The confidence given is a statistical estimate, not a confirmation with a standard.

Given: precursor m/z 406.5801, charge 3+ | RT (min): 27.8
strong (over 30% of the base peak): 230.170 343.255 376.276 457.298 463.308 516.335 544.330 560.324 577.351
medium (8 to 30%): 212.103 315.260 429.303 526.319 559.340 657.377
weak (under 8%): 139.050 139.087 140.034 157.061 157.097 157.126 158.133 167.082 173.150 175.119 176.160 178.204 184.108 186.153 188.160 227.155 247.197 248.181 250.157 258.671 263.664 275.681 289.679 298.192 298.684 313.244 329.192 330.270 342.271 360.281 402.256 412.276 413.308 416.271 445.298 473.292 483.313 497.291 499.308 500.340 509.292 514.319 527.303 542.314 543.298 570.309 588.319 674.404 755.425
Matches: {"[+229.1629]-INSPNSK[+229.1629]": 0.99}
Formula: C47[13C]8H94N12[15N]2O16
Precursor error: +0.3 ppm
Intensity explained: 84%
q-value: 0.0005
Source protein: Trifunctional enzyme subunit alpha, mitochondrial (Hadha, Q8BMS1)
Protein positions: 54-60
Protein's organism: Mus musculus
Neutral mass: 1216.718 Da
Peaks accounted for: {"184.108": "internal PN-CO", "212.103": "internal PN", "230.170": "whole tag", "315.260": "a(1)", "329.192": "y(4)-NH3++", "343.255": "b(1)", "376.276": "y(1)", "429.303": "a(2)", "445.298": "y(2)-H2O", "457.298": "b(2)", "463.308": "y(2)", "516.335": "a(3)", "526.319": "b(3)-H2O", "527.303": "b(3)-NH3", "544.330": "b(3)", "559.340": "y(3)-H2O", "560.324": "y(3)-NH3", "577.351": "y(3)", "657.377": "y(4)-NH3", "674.404": "y(4)", "755.425": "b(5)"}

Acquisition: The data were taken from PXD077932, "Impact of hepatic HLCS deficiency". The sample material stems from Mus musculus. Sample details: run type: fraction series; material: liver; genotype: Hlcs floxed; time: 24 h fasted; tmt mix: eGFP-injected control and iCre-injected Hlcs liver knockout; fraction: 5. Proteins were subjected to digestion with trypsin. Spectra from Orbitrap Fusion Lumos, fragmentation method HCD.